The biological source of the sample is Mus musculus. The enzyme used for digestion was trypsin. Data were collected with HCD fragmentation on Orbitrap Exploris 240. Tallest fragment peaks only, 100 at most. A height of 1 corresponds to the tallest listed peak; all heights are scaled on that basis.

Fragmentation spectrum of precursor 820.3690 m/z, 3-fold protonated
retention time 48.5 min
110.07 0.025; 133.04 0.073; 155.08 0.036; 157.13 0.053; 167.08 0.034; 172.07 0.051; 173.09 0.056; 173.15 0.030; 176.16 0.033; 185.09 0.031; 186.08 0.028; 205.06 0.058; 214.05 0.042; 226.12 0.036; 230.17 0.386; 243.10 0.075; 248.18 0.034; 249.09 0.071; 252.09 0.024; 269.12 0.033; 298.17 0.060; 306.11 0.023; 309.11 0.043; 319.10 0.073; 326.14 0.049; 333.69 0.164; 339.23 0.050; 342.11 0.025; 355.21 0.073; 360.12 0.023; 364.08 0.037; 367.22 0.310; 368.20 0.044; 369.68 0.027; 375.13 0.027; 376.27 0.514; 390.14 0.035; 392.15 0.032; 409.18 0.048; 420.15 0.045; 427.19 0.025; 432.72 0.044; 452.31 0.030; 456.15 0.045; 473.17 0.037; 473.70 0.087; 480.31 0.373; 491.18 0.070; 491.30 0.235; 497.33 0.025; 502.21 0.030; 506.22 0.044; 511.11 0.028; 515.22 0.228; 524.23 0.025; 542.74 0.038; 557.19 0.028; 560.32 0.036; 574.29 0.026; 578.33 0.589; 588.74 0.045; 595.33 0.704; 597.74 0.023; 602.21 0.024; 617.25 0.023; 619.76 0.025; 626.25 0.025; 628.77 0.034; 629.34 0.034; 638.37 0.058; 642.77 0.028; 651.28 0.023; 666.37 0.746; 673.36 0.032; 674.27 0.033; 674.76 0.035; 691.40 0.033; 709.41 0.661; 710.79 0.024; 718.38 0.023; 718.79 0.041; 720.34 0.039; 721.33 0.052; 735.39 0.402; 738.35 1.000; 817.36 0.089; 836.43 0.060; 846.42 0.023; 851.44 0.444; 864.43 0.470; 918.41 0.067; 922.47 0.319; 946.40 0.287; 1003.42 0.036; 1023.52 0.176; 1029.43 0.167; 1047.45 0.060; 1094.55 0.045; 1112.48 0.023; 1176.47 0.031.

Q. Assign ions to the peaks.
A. imm H = 110.07, imm C(cam) = 133.04, internal AT-H2O = 155.08, internal GN = 172.07, internal AT = 173.09, internal NA = 186.08, internal M(ox)G = 205.06, whole tag = 230.17, internal GNA = 243.10, internal TM(ox) = 249.09, b3^2 = 298.17, internal TM(ox)G = 306.11, internal M(ox)GN = 319.10, b4^2 = 333.69, a1 = 339.23, b1 = 367.22, y4^2 = 369.68, y1 = 376.27, internal M(ox)GNA = 390.14, b5^2 = 409.18, internal TM(ox)GN = 420.15, a2 = 452.31, b6^2 = 473.70, b2 = 480.31, y2 = 491.30, b7-H2O^2 = 515.22, b7^2 = 524.23, y3-H2O = 560.32, y3 = 578.33, b8-H2O^2 = 588.74, b3 = 595.33, b8^2 = 597.74, b9-H2O^2 = 617.25, b9^2 = 626.25, a4 = 638.37, b4 = 666.37, b10-H2O^2 = 674.27, b10-NH3^2 = 674.76, b11^2 = 718.79, y4-H2O = 720.34, y4-NH3 = 721.33, y4 = 738.35, b5 = 817.36, y5 = 851.44, a6 = 918.41, y6 = 922.47, b6 = 946.40, y7 = 1023.52, b7-H2O = 1029.43, b7 = 1047.45, y8 = 1094.55, b8-H2O = 1176.47

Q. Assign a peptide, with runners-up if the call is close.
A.
* (tmt)-HLDAC(triox)ETM(ox)GNATAIC(cam)SDK(tmt) (prob. 90%)

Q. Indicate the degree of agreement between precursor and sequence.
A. Since the calculated m/z is 820.3799, the error works out to -13.3 ppm.